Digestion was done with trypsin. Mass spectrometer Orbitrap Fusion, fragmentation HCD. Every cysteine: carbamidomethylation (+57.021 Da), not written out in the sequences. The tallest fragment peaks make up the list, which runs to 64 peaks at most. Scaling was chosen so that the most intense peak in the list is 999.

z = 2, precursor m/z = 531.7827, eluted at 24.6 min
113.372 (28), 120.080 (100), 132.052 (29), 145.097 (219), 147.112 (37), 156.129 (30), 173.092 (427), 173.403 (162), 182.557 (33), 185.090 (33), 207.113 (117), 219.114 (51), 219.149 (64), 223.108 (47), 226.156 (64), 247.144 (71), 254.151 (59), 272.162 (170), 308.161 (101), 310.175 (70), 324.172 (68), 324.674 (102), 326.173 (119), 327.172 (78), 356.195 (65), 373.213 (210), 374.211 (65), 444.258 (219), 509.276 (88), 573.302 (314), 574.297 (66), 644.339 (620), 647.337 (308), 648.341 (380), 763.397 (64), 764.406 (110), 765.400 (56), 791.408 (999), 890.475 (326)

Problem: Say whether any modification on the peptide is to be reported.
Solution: Yes, report deamidation on Q6.

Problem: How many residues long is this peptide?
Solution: The peptide is 10 residues long.

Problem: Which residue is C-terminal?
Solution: Arginine, symbol R.

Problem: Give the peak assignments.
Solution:
| m/z | ion |
|---|---|
| 444.258 | y4 |
| 573.302 | y5 +Q[+0.9840] |
| 644.339 | y6 +A |
| 791.408 | y7 +F |
| 890.475 | y8 +V |
| 173.092 | b2 +TA |
| 272.162 | b3 +V |
| 356.195 | y3-NH3 |
| 254.151 | b3-H2O |
| 145.097 | a2 |
| 219.114 | FA internal |
| 219.149 | VF-CO internal |
| 247.144 | VF internal |
| 120.080 | immonium F |

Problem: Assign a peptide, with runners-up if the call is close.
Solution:
  TAVFAQ[+0.9840]APTR - near certain, 99%

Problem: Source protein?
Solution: Uncharacterized protein (FEAC_18150, A0A0D8FT46), residues 263 to 272.

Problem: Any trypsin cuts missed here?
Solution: There are none.

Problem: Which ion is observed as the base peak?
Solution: The ion y7 accounts for m/z 791.408: the last 7 residues (FAQAPTR), charge 1+.